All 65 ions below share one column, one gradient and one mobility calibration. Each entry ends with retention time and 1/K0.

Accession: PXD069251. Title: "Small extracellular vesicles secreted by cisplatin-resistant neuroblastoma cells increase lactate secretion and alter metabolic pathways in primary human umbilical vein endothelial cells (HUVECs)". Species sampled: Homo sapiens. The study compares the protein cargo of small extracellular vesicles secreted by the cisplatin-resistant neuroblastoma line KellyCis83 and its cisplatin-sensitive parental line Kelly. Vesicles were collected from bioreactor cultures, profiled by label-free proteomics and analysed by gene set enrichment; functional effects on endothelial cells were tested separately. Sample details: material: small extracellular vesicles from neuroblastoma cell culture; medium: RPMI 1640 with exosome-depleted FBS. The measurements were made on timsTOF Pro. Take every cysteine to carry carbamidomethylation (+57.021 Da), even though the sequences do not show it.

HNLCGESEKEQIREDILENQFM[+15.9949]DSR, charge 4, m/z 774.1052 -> 1/K0 0.926, RT 27.0 min
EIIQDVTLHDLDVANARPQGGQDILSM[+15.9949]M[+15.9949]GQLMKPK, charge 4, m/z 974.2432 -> 1/K0 1.135, RT 40.1 min
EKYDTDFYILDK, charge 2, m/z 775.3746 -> 1/K0 1.046, RT 32.8 min
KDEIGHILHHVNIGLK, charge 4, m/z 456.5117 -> 1/K0 0.794, RT 26.5 min
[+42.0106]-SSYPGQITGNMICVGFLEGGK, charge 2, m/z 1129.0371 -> 1/K0 1.234, RT 50.9 min
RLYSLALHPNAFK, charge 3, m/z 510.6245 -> 1/K0 0.835, RT 25.8 min
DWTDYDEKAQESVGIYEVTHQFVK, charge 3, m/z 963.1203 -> 1/K0 1.165, RT 43.4 min
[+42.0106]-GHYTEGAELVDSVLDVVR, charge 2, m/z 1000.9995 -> 1/K0 1.175, RT 53.4 min
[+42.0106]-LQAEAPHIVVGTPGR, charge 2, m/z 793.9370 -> 1/K0 1.080, RT 29.3 min
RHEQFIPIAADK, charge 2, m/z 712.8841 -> 1/K0 0.976, RT 18.3 min
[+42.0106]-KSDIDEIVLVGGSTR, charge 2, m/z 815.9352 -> 1/K0 1.060, RT 34.4 min
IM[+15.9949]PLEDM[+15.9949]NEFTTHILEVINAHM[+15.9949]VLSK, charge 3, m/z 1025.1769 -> 1/K0 1.196, RT 50.7 min
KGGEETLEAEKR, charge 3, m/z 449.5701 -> 1/K0 0.762, RT 7.6 min
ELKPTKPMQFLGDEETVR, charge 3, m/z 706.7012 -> 1/K0 0.925, RT 28.1 min
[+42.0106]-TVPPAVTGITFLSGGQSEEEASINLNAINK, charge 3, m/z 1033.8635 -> 1/K0 1.255, RT 50.4 min
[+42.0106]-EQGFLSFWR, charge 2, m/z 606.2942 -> 1/K0 0.891, RT 53.0 min
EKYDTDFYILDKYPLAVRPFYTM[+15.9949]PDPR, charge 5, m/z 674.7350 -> 1/K0 0.958, RT 45.7 min
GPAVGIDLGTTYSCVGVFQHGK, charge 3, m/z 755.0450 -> 1/K0 0.993, RT 38.7 min
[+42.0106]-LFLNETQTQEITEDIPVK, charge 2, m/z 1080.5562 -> 1/K0 1.216, RT 54.1 min
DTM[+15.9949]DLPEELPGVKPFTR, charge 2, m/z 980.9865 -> 1/K0 1.166, RT 37.0 min
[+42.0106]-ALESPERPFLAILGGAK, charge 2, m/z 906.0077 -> 1/K0 1.126, RT 47.9 min
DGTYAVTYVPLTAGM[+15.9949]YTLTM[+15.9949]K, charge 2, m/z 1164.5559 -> 1/K0 1.285, RT 44.5 min
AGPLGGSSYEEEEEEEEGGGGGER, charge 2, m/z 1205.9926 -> 1/K0 1.188, RT 22.3 min
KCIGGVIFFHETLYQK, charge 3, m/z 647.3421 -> 1/K0 0.936, RT 32.7 min
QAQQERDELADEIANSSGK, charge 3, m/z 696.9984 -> 1/K0 0.871, RT 21.4 min
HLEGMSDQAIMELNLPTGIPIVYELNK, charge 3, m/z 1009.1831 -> 1/K0 1.050, RT 56.1 min
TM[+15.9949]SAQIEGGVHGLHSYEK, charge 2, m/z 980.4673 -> 1/K0 1.211, RT 15.9 min
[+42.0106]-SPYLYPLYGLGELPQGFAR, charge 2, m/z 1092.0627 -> 1/K0 1.225, RT 54.9 min
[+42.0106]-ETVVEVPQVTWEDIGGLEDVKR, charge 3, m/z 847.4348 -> 1/K0 1.053, RT 50.2 min
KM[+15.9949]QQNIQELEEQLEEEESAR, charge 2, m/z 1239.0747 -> 1/K0 1.219, RT 34.4 min
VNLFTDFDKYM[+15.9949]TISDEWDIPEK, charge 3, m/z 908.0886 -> 1/K0 0.978, RT 50.3 min
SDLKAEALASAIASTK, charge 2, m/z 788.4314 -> 1/K0 1.074, RT 31.4 min
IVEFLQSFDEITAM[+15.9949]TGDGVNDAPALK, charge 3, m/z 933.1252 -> 1/K0 1.137, RT 53.9 min
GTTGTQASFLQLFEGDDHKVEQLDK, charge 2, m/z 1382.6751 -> 1/K0 1.354, RT 41.4 min
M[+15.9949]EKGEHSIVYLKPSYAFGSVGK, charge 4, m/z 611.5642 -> 1/K0 0.941, RT 27.4 min
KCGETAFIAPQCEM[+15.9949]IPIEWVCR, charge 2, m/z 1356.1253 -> 1/K0 1.311, RT 43.3 min
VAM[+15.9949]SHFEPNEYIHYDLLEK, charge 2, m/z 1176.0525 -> 1/K0 1.284, RT 34.7 min
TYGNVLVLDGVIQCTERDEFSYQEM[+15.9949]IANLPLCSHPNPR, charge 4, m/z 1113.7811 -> 1/K0 1.250, RT 53.3 min
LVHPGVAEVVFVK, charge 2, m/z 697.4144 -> 1/K0 1.005, RT 30.8 min
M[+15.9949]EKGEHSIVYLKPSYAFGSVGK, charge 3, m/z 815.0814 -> 1/K0 1.057, RT 27.4 min
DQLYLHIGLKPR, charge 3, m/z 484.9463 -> 1/K0 0.806, RT 28.7 min
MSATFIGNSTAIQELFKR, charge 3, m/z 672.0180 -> 1/K0 0.930, RT 45.6 min
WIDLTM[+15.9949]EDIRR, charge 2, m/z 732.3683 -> 1/K0 1.022, RT 29.7 min
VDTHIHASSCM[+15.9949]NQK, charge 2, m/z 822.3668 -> 1/K0 1.093, RT 9.1 min
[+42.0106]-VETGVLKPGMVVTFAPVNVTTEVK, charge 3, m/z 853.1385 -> 1/K0 1.146, RT 49.6 min
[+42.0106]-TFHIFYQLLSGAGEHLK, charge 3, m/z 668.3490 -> 1/K0 0.952, RT 54.8 min
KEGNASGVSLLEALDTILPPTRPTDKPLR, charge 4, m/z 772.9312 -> 1/K0 0.963, RT 49.0 min
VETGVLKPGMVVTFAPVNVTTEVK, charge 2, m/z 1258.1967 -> 1/K0 1.344, RT 44.0 min
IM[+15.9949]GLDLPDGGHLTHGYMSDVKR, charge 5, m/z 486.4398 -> 1/K0 0.827, RT 29.6 min
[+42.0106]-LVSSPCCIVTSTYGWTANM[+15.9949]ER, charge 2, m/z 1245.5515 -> 1/K0 1.274, RT 46.5 min
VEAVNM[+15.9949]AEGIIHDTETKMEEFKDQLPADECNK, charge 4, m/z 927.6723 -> 1/K0 1.056, RT 45.5 min
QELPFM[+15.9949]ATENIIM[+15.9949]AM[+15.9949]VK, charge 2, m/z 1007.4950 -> 1/K0 1.173, RT 44.8 min
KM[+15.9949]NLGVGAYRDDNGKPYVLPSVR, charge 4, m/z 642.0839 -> 1/K0 0.956, RT 26.3 min
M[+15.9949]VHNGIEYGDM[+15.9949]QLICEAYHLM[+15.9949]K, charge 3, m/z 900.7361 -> 1/K0 1.118, RT 34.6 min
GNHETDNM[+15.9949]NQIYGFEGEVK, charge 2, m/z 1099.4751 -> 1/K0 1.170, RT 24.5 min
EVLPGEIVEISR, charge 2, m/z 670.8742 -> 1/K0 0.958, RT 36.7 min
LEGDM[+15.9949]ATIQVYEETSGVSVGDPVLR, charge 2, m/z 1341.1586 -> 1/K0 1.310, RT 43.1 min
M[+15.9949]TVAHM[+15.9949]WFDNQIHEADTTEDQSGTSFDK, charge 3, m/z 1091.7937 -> 1/K0 1.045, RT 28.8 min
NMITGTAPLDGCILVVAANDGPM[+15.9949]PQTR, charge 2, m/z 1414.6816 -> 1/K0 1.363, RT 46.8 min
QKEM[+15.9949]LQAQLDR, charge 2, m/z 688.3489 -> 1/K0 0.969, RT 12.7 min
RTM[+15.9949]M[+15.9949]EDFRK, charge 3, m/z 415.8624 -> 1/K0 0.722, RT 8.6 min
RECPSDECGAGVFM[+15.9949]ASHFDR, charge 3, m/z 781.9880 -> 1/K0 1.022, RT 21.3 min
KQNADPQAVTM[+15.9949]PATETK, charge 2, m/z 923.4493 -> 1/K0 1.102, RT 11.4 min
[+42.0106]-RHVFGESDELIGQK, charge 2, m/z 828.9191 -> 1/K0 1.093, RT 24.6 min
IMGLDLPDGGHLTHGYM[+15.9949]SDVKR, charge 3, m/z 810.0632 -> 1/K0 0.973, RT 30.1 min